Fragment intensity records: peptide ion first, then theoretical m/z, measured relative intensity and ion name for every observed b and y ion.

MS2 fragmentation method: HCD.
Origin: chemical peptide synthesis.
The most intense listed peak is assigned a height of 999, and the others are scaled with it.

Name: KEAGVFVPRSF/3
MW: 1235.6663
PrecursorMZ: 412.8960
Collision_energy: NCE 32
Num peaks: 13
166.086 209 y1
253.118 15 y2
253.640 51 y4^2+
258.145 47 b2
329.182 32 b3
386.203 106 b4
409.219 44 y3
485.272 230 b5
506.272 999 y4
536.301 22 b10^2+
605.341 125 y5
632.340 215 b6
752.409 44 y6

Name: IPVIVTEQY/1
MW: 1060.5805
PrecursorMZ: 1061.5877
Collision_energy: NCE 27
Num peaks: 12
182.081 16 y1
211.144 115 b2
310.213 999 b3
423.297 779 b4
439.182 29 y3
522.365 784 b5
540.230 75 y4
623.413 249 b6
752.455 276 b7
851.451 5 y7
880.514 279 b8
948.504 58 y8

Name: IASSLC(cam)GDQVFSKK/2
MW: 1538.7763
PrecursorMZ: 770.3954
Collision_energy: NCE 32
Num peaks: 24
147.113 93 y1
185.128 377 b2
272.160 114 b3
275.208 110 y2
359.193 126 b4
362.240 243 y3
472.277 31 b5
509.308 333 y4
534.761 189 y9^2+
591.303 147 y10^2+
608.377 105 y5
634.819 180 y11^2+
678.335 647 y12^2+
713.853 383 y13^2+
736.435 184 y6
804.356 31 b8
851.462 40 y7
908.484 627 y8
932.414 25 b9
1068.514 999 y9
1181.598 247 y10
1268.630 181 y11
1355.662 280 y12
1426.699 33 y13

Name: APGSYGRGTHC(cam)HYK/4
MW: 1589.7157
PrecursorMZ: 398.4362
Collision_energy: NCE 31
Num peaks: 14
147.113 267 y1
169.097 70 b2
304.136 128 y4^2+
310.176 412 y2
426.865 110 y10^3+
447.235 221 y3
455.875 386 y11^3+
474.883 999 y12^3+
507.233 337 y13^3+
558.262 374 y9^2+
607.266 266 y4
639.793 595 y10^2+
683.309 237 y11^2+
711.820 678 y12^2+

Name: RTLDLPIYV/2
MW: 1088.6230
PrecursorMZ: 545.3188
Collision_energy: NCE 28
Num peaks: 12
118.086 50 y1
281.150 399 y2
300.179 14 b5^2+
348.706 171 b6^2+
405.248 10 b7^2+
486.267 87 b4
486.779 10 b8^2+
491.286 26 y4
599.351 365 b5
696.404 10 b6
809.488 999 b7
972.551 163 b8